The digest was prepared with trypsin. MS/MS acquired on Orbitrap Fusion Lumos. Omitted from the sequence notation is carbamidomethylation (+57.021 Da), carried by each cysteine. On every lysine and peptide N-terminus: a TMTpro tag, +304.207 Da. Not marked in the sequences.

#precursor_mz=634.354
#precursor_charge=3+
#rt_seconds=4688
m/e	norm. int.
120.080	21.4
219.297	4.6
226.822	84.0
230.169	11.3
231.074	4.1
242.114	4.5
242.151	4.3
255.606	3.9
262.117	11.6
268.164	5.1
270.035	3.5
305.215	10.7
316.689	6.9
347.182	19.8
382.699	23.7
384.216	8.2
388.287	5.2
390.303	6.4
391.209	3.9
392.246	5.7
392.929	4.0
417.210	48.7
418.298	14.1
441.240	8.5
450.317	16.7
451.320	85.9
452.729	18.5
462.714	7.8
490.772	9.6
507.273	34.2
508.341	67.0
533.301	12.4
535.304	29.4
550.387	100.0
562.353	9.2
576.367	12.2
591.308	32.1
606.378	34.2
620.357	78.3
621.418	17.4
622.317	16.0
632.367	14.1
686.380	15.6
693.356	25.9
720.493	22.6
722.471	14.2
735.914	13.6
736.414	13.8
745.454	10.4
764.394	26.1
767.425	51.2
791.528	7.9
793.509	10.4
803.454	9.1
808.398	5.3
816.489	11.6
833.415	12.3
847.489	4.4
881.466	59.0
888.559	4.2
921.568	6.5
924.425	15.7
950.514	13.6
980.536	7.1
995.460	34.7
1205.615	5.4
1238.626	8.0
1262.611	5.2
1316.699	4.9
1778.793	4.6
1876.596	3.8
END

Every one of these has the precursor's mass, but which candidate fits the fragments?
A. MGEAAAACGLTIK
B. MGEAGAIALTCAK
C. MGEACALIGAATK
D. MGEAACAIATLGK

D
Matching the b and y ions to the spectrum gives 4 for A, 3 for B, 4 for C and 10 for D.

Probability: 99%
Matched peaks:
451.320	y1
508.341	y2
621.418	y3
722.471	y4
793.509	y5
622.317	b3
693.356	b4
764.394	b5
924.425	b6
995.460	b7
1262.611	b10-H2O
305.215	cleaved tag